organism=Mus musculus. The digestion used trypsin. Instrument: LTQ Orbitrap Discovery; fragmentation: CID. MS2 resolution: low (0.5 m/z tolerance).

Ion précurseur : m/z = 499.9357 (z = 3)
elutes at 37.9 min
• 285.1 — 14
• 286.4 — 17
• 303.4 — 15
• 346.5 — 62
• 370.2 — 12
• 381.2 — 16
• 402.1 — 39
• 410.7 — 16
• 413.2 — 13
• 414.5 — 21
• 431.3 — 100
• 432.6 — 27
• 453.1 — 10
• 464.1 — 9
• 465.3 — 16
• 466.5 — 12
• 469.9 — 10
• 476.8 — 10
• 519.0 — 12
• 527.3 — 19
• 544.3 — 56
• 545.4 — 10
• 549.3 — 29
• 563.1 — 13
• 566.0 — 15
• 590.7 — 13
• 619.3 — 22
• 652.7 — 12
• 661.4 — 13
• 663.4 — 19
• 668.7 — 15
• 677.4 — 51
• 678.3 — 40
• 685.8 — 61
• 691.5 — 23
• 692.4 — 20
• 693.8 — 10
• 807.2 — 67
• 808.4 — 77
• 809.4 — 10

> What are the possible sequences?
[+57.0215]-STRFEEFLQRK
Assignment confidence: 90%

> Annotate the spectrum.
346.5  y5^2
410.7  y6^2
431.3  y3
544.3  y4
545.4  y4 13C
549.3  b4
677.4  y10^2
691.5  y5

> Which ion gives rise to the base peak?
The peak at m/z 431.3 is the ion y3, which here means the last 3 residues (QRK), charge 1+.